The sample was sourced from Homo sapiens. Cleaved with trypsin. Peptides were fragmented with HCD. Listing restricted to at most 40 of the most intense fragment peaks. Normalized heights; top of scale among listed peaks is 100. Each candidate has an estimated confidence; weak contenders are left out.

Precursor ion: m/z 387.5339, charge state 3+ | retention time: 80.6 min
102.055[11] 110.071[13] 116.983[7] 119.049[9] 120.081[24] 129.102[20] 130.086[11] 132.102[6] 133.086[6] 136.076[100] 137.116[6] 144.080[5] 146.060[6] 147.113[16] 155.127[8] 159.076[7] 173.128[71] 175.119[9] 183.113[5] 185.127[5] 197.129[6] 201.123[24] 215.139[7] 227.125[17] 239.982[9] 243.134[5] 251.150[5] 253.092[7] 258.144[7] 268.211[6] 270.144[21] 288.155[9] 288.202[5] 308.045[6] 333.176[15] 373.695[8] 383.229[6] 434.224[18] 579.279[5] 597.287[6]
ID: SISLYYTGEK
Estimated confidence: high
Elemental formula: C53H81N11O18
Mass error: +3.2 ppm
Explained intensity: 65%
Bonds covered: 6 of 9
Taxon: Homo sapiens
Residues whose order the peaks leave open: S1-I2, L4-Y5, G8-E9
Labelled peaks:
147.113 y1 +K
333.176 y3 +GE
434.224 y4 +T
597.287 y5 +Y
201.123 b2 +SI
288.155 b3 +S
129.102 y1-18
130.086 y1-17
258.144 y2-18
579.279 y5-18
183.113 b2-18
270.144 b3-18
383.229 b4-18
173.128 a2
159.076 int(TG)
102.055 immonium E
136.076 immonium Y